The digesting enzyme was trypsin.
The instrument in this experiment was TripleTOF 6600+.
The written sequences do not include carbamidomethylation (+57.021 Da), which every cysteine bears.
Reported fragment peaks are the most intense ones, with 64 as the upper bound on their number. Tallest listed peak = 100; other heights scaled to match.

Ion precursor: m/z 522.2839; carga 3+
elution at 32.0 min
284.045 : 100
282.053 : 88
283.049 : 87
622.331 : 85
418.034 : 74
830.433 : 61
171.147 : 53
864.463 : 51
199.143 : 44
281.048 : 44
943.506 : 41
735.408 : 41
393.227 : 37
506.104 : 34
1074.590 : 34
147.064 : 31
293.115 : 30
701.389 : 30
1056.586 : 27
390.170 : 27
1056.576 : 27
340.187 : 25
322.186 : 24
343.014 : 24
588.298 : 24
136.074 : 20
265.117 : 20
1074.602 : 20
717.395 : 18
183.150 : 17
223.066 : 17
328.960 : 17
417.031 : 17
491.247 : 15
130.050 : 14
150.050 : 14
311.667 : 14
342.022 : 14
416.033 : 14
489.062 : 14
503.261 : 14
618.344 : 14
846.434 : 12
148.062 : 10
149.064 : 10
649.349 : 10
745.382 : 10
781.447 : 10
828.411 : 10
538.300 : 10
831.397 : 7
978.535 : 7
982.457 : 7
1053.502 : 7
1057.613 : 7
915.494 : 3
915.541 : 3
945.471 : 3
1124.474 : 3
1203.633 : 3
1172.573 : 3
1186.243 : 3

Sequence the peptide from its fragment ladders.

The neutral mass calculated from the precursor m/z 522.2839 and charge 3+ is 1563.830 Da.

y series, C-terminal end first, starting from the mass of water plus a proton (19.018):
y2 322.186: +303.168 = a gap, perhaps F + R
y3 393.227: +71.041 = A
y5 622.331: +229.104 = a gap, perhaps Q + T
y6 735.408: +113.077 = L/I
y7 864.463: +129.055 = E
y9 1074.590: +210.127 = a gap, perhaps L/I + P
y10 1203.633: +129.043 = E
MH+ - last y ion: 361.20 = an unresolved gap

b ladder from the N-terminus, baseline proton = 1.007:
b2 199.143: +198.136 = a mass that would fit V + V
b4 491.247: +292.104 = a gap, perhaps E + Y
b5 588.298: +97.051 = P
b6 701.389: +113.091 = L/I
b7 830.433: +129.044 = E
b8 943.506: +113.073 = L/I

Joining the ladders at b 199.143 and y 1203.633: 163.07 = Y

Reading, N- to C-terminus: {198.136}YEPLEL{229.104}A{303.168} (unresolved stretches are given as masses). L stands for leucine or isoleucine, which have the same mass.

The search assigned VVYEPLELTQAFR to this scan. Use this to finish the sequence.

VV accounts for the 198.136 gap (calc. 198.137).
TQ accounts for the 229.104 gap (calc. 229.106).
FR accounts for the 303.168 gap (calc. 303.170).
The peptide's calculated mass is 1563.830 Da.

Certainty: 0.99
Matched peaks: imm. Y 136.074, a2 171.147, b2 199.143, YE-28 internal 265.117, YE internal 293.115, y5^2 311.667, y2 322.186, EPL internal 340.187, y3 393.227, b4 491.247, b5 588.298, y5 622.331, b6 701.389, y6-18 717.395, y6 735.408, b7 830.433, y7-18 846.434, y7 864.463, b8 943.506, y9-18 1056.586, y9 1074.590, y10 1203.633